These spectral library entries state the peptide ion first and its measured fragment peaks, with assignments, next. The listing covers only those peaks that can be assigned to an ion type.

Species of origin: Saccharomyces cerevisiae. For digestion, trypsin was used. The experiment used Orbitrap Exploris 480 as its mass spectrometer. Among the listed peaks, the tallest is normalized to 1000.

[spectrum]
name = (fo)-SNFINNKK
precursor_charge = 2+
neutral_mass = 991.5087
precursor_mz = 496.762
peak_mz;Abund;ion
120.081;1000;F immonium
616.378;463;y5
503.293;417;y4
129.102;276;y1-H2O
763.449;224;y6
230.077;197;b2
486.267;163;y4-NH3
349.151;149;a3
212.067;139;b2-H2O
377.146;130;b3
147.113;128;y1
130.087;109;y1-NH3
382.227;99;y6^2
275.208;91;y2
389.252;91;y3
488.246;82;prec-NH3^2
599.357;79;y5-NH3
229.094;75;int(NN)
202.083;70;a2
243.145;59;int(NK)
116.035;48;b1
357.187;47;int(NNK)
Conf.: high

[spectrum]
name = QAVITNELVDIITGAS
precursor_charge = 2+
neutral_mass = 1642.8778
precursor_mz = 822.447
peak_mz;Abund;ion
1083.562;1000;b10
756.388;445;b7
159.077;393;y2-H2O
1065.551;368;b10-H2O
230.114;362;int(TGA)
299.172;359;b3
739.361;351;b7-NH3
869.470;345;b8
335.155;290;y4
1178.637;208;b11-H2O
200.103;181;b2
852.453;177;b8-NH3
216.099;175;y3-H2O
851.462;173;b8-H2O
177.087;146;y2
215.139;143;int(IT)
458.223;142;int(ITNE)
968.538;134;b9
101.071;131;a1
317.146;109;y4-H2O
197.129;104;int(IT-H2O)
627.344;103;b6
345.139;92;int(TNE)
Conf.: very high